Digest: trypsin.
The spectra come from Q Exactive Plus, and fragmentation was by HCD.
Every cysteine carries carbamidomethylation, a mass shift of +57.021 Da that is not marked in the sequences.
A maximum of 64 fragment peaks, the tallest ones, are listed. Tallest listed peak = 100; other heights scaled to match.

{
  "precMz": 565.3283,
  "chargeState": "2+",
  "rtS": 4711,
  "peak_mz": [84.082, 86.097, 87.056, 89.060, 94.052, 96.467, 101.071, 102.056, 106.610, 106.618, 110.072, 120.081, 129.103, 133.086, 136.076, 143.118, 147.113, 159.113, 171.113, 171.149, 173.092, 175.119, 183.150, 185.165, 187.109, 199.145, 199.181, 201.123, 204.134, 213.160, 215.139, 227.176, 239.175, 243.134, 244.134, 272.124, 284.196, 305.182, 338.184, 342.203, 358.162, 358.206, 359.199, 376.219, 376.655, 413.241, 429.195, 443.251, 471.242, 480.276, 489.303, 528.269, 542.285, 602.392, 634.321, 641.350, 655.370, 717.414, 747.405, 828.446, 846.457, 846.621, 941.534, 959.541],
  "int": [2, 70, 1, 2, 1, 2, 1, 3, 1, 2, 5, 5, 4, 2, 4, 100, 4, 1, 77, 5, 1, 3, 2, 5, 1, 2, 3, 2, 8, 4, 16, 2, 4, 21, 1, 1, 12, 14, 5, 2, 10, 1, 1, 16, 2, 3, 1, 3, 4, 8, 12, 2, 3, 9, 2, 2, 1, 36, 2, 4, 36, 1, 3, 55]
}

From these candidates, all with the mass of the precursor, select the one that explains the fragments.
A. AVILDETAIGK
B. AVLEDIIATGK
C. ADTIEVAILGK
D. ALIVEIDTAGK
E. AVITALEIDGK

B, namely AVLEDIIATGK.

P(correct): 0.99
Annotation: {"y1": 147.113, "y2": 204.134, "y3": 305.182, "y4": 376.219, "y5": 489.303, "y6": 602.392, "y7": 717.414, "y8": 846.457, "y9": 959.541, "y9++": 480.276, "b2": 171.113, "b3": 284.196, "b4": 413.241, "b5": 528.269, "b6": 641.350, "y1-H2O": 129.103, "y2-NH3": 187.109, "y4-H2O": 358.206, "y8-H2O": 828.446, "y9-H2O": 941.534, "a2": 143.118, "int AT": 173.092, "int VL-CO": 185.165, "int II-CO": 199.181, "int VL": 213.160, "int LE-CO": 215.139, "int II": 227.176, "int LE": 243.134, "int VLE": 342.203, "int LED": 358.162, "int LEDI": 471.242, "immonium K-NH3": 84.082, "immonium L/I": 86.097, "immonium E": 102.056, "int LE isotope": 244.134}